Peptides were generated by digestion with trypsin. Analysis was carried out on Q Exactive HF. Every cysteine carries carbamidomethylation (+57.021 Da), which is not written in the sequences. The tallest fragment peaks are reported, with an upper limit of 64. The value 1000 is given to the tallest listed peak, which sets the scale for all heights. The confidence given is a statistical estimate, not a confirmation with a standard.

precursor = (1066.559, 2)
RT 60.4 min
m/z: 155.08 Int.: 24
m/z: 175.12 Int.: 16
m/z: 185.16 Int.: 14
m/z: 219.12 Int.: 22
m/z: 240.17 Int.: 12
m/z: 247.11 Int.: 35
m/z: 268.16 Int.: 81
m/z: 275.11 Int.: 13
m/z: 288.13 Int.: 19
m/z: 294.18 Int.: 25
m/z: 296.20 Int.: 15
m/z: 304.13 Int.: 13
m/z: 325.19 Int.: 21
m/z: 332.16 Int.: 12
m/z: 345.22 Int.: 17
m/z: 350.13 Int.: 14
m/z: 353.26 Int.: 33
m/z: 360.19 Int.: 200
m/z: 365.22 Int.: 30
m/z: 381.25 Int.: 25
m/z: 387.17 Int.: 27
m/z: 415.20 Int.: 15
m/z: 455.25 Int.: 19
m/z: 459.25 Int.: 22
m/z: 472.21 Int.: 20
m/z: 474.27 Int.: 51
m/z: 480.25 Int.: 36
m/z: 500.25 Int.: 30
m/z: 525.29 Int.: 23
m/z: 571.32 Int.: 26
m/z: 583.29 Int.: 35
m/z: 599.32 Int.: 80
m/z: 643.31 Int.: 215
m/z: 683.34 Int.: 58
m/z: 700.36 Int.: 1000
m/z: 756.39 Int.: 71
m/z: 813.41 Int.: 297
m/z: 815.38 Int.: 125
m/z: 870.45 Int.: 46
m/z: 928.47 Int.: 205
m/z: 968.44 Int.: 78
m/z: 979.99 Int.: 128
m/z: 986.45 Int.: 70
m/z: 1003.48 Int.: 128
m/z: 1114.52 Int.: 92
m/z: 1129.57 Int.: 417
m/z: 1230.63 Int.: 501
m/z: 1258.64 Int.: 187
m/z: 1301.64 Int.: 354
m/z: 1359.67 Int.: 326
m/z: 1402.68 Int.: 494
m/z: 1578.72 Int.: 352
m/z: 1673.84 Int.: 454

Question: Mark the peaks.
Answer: 294.18 y2 +FK; 365.22 y3 +A; 480.25 y4 +D; 643.31 y5 +Y; 756.39 y6 +I; 813.41 y7 +G; 1003.48 y8 +W[Trp->Kynurenin]; 1301.64 y11 +GLQ; 1402.68 y12 +T; 1673.84 y15 +GTL; 360.19 b3 +IVM[Oxidation]; 986.45 y8-NH3; 1114.52 y9-NH3; 296.20 b3-CH4SO; 599.32 b6-H2O; 185.16 a2; 219.12 internal VM[Oxidation]-CO; 247.11 internal VM[Oxidation]; 350.13 internal YDA

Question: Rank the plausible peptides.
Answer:
1. IVM[Oxidation]VGTLTGLQW[Trp->Kynurenin]GIYDAFK (fairly high)

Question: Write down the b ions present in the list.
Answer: b3.

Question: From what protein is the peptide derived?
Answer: Mitochondrial phosphate carrier protein (PPAR00522_LOCUS16904, A0A7S0V9K2, Polytomella parva), residues 306 to 324.

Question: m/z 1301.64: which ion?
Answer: The ion observed at m/z 1301.64 is y11. It represents the last 11 residues (GLQWGIYDAFK), charge 1+.

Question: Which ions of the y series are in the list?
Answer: y2, y3, y4, y5, y6, y7, y8, y11, y12 and y15.